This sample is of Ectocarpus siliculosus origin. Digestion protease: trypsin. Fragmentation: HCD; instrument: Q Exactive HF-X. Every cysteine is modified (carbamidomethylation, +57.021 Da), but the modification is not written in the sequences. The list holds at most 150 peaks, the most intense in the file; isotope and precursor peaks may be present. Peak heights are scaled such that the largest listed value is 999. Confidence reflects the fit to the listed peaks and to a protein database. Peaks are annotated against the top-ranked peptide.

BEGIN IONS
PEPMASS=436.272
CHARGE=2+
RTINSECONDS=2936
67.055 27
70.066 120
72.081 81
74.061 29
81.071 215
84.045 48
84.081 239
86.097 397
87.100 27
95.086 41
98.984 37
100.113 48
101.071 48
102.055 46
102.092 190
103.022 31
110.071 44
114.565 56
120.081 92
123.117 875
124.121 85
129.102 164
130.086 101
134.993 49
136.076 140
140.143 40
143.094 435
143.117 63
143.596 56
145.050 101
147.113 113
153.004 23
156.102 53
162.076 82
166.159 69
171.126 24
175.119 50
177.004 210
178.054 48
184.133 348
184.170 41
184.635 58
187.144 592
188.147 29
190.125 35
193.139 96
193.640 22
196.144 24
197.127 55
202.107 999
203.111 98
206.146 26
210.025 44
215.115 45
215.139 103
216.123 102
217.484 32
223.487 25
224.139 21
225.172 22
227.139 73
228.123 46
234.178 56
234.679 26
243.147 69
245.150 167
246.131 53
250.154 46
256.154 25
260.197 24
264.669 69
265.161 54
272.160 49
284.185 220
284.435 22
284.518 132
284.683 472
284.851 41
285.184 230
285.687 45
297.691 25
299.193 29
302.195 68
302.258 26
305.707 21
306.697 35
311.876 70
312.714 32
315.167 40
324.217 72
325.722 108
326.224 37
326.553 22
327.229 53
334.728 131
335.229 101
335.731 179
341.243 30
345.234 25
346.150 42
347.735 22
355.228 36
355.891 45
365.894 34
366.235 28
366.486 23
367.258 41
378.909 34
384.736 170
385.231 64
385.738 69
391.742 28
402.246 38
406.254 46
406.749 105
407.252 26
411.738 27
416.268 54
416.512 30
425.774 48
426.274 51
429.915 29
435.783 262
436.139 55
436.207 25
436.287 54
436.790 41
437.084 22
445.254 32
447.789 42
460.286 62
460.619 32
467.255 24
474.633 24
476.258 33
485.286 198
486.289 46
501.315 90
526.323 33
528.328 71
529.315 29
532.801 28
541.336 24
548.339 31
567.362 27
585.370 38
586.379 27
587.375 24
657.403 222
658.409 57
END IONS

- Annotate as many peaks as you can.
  [(175.119, "y1+"), (402.246, "y4+"), (501.315, "y5+"), (657.403, "y7+"), (215.139, "b2+"), (272.160, "b3+"), (215.115, "y2-NH3+"), (197.127, "b2-H2O+"), (74.061, "a1+"), (187.144, "a2+"), (72.081, "Imm-V"), (86.097, "Imm-L/I"), (87.100, "Imm-L/I M+1"), (188.147, "a2+ M+1"), (658.409, "y7+ M+1")]

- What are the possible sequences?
  #1 TIGVVGLGR (very strong, 98%)

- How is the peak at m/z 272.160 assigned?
  For m/z 272.160, the assignment is b3+: the first 3 residues (TIG), charge 1+.

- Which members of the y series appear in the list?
  y1, y4, y5 and y7.

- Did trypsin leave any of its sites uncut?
  Missed sites: 0.

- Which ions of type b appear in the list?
  b2 and b3.